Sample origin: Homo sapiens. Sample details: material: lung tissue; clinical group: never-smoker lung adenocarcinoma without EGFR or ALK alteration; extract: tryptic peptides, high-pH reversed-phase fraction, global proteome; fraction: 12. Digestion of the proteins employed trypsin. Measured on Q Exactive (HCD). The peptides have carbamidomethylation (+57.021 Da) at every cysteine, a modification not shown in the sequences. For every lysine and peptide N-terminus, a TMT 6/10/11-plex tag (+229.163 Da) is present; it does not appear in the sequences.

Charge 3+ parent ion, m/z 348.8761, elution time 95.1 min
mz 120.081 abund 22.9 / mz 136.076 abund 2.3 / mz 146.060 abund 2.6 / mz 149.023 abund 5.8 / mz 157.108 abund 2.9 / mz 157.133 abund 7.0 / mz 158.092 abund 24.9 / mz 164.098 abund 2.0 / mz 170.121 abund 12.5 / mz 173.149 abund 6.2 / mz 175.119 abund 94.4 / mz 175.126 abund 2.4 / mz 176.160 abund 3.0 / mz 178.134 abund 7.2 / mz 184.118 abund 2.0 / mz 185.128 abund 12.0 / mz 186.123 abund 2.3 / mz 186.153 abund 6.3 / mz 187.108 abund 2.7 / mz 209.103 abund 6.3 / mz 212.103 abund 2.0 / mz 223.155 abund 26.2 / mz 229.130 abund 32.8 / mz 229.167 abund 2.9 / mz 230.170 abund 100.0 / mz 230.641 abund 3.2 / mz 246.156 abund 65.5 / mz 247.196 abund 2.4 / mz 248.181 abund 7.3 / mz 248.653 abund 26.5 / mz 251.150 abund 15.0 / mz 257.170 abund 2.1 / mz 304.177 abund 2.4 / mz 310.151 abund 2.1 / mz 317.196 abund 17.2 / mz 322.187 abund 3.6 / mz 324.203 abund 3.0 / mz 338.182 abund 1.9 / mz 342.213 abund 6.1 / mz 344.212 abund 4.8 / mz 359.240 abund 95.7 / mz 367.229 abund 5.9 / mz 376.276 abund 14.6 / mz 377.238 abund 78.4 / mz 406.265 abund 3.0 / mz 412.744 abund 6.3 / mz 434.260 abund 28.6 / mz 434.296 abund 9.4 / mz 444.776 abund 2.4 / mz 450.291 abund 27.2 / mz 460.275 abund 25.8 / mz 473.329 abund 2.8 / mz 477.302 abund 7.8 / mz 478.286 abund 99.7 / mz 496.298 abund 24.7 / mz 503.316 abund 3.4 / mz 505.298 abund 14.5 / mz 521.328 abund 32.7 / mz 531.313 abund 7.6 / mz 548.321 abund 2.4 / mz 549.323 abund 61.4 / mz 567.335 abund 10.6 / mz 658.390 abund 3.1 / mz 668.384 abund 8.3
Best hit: FTAHIAR
Match confidence: near certain
Could also be: none found
Modifications: only the fixed ones; Molecular formula: C45[13C]4H78N13[15N]O11; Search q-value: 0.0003; Protein: Ectonucleotide pyrophosphatase/phosphodiesterase family member 3 (ENPP3, O14638); Organism: Homo sapiens; Measured neutral mass: 1043.606 Da; Order not shown by the fragments: none
Peak identities: 175.119 (y1), 246.156 (y2), 359.240 (y3), 496.298 (y4), 248.653 (y4++), 567.335 (y5), 668.384 (y6), 377.238 (b1), 478.286 (b2), 549.323 (b3), 157.108 (y1-H2O), 158.092 (y1-NH3), 229.130 (y2-NH3), 342.213 (y3-NH3), 460.275 (b2-H2O), 531.313 (b3-H2O), 450.291 (a2), 521.328 (a3), 157.133 (internal IA-CO), 185.128 (internal IA), 209.103 (internal AH), 223.155 (internal HI-CO), 251.150 (internal HI), 310.151 (internal TAH), 322.187 (internal AHI), 120.081 (immonium F), 230.170 (whole tag)